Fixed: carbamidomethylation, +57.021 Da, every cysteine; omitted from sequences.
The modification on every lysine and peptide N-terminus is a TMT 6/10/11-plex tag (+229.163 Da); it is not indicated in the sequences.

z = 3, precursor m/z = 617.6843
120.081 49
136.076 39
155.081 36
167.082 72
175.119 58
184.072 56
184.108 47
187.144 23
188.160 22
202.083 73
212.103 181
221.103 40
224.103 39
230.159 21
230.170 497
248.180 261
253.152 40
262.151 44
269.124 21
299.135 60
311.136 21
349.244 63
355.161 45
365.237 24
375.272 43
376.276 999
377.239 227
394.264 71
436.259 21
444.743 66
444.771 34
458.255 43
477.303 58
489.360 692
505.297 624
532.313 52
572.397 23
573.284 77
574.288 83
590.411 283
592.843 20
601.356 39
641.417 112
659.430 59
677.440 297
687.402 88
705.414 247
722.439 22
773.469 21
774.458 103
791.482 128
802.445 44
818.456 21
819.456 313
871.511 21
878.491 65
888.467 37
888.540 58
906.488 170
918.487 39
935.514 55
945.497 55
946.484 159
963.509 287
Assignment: FQLSNSGPNSTIK, 99%
Calculated mass: 1850.0304 Da
Cleavages seen: 11 of 12
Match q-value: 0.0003
Source protein: Extended synaptotagmin-2 (ESYT2, A0FGR8)
Position in protein: 635-647
Organism: Homo sapiens
Residues the ladder does not order: L3-S4
Peak annotations: 376.276 [y1], 489.360 [y2], 590.411 [y3], 677.440 [y4], 791.482 [y5], 888.540 [y6], 444.771 [y6^2], 377.239 [b1], 505.297 [b2], 705.414 [b4], 819.456 [b5], 906.488 [b6], 963.509 [b7], 572.397 [y3-H2O], 659.430 [y4-H2O], 773.469 [y5-H2O], 774.458 [y5-NH3], 871.511 [y6-NH3], 436.259 [y6-NH3^2], 601.356 [b3-NH3], 687.402 [b4-H2O], 945.497 [b7-H2O], 946.484 [b7-NH3], 349.244 [a1], 477.303 [a2], 878.491 [a6], 935.514 [a7], 155.081 [internal-GP], 184.072 [internal-SN-H2O], 184.108 [internal-PN-CO], 202.083 [internal-SN], 212.103 [internal-PN], 269.124 [internal-GPN], 299.135 [internal-PNS], 120.081 [F immonium], 230.170 [cleaved tag]

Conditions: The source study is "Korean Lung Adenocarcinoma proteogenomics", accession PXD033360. Taxonomy: Homo sapiens. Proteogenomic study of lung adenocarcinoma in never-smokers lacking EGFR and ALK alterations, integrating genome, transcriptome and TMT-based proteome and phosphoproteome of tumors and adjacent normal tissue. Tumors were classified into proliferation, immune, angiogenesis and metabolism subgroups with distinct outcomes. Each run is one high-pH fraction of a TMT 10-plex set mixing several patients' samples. Recorded for this sample: material: lung tissue; clinical group: never-smoker lung adenocarcinoma without EGFR or ALK alteration; extract: tryptic peptides, high-pH reversed-phase fraction, global proteome; fraction: 19. Protein cleavage by trypsin. The instrument in this experiment was Q Exactive; ions were fragmented by HCD.